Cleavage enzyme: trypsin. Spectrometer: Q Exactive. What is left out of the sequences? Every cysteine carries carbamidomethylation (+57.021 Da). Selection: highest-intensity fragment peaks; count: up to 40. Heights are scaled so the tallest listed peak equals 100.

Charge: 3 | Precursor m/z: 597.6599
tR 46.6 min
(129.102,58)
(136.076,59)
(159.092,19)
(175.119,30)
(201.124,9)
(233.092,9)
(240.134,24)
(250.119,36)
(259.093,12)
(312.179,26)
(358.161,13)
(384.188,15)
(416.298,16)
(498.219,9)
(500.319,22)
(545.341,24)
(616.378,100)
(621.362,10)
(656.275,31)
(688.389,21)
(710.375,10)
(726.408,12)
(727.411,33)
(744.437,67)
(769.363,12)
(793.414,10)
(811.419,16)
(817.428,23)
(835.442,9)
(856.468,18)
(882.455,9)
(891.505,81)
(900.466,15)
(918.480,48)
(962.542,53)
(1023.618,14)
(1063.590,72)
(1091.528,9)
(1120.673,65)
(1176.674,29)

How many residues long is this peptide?
Residues: 15.

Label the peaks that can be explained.
y1	175.12
b2-H2O	240.13
int. EE	259.09
int. EEV	358.16
y3	416.30
b4-H2O	498.22
y4	545.34
y5	616.38
b6-H2O	710.38
y6-NH3	727.41
y6	744.44
b7-H2O	811.42
b8-H2O	882.46
y7	891.51
b8	900.47
y8	962.54
y9	1063.59
y10	1176.67

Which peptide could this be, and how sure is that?
EKEEVITAFQAELKR (secure)

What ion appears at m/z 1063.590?
m/z 1063.590 is identified as y9, representing the last 9 residues (TAFQAELKR), charge 1+.

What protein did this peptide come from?
Protein translocase subunit SecA (secA, A0AAE6M922, Treponema phagedenis), residues 711 to 725.

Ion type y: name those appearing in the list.
y1, y3, y4, y5, y6, y7, y8, y9 and y10.

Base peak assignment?
m/z 616.378 is identified as y5, representing the last 5 residues (AELKR), charge 1+.